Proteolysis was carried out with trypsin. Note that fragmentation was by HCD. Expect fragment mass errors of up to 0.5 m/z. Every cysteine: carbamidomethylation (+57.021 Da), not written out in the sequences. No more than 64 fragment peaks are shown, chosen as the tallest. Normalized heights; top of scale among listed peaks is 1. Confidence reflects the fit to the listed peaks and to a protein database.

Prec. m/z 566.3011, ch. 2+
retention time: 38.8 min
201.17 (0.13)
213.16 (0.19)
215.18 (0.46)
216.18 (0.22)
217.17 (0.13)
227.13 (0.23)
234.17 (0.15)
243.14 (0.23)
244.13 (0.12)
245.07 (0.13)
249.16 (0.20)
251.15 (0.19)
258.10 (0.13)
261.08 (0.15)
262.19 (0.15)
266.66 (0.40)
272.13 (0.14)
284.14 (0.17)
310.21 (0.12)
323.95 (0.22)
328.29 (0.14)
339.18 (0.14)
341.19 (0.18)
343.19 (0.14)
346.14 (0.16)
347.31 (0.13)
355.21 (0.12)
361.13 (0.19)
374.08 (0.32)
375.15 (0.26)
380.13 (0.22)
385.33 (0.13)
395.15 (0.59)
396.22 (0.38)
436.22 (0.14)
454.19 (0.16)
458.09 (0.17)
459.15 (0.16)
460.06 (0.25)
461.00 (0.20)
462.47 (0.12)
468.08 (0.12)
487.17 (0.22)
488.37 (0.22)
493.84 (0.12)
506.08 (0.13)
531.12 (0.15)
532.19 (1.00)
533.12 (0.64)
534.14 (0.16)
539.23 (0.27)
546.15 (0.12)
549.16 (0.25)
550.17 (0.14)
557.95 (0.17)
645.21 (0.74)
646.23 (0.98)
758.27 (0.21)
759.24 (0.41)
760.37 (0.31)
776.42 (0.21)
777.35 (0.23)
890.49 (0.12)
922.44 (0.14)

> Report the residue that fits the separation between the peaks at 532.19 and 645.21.
The observed gap, 113.02, agrees with the residue mass of leucine or isoleucine (L/I), 113.08.

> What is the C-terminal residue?
R (arginine).

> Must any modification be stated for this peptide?
Yes, record cyclisation to pyroglutamate on the N-terminus.

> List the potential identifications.
(pyro)-QVYIIHGYR - strong, 90%

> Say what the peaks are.
395.15: y3, 532.19: y4, 266.66: y4 2+, 645.21: y5, 758.27: y6, 374.08: b3, 487.17: b4, 776.42: b7-H2O, 777.35: b7-NH3, 346.14: a3